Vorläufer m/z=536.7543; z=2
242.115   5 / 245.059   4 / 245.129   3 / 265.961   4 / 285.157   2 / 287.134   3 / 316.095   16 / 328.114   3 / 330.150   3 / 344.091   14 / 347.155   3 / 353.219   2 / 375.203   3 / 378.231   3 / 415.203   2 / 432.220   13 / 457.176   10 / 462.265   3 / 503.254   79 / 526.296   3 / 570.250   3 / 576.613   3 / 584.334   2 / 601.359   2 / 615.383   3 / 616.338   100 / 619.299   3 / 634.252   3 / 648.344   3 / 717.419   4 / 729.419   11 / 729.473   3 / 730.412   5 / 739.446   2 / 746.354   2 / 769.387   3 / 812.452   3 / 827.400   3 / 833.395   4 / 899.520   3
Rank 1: C(+39.99)EALLAQER
ID confidence: moderate
Observed mass: 1071.494 Da
Interpreted peaks:
- 245.059: a2+
- 287.134: y2-NH3+
- 316.095: a3+
- 344.091: b3+
- 432.220: y3+
- 457.176: b4+
- 503.254: y4+
- 570.250: b5+
- 616.338: y5+
- 729.419: y6+

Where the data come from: Sample source (organism): Homo sapiens. Immunoprecipitation coupled to mass spectrometry was used to find proteins interacting with Golm1 (GP73). A high-affinity anti-Golm1 monoclonal antibody or control IgG was used to pull down proteins from human cell line lysates, and proteins enriched in or exclusive to the Golm1 pull-down were considered putative partners. Proteolysis was carried out with trypsin. Mass spectrometer used: Bruker Daltonics timsTOF series.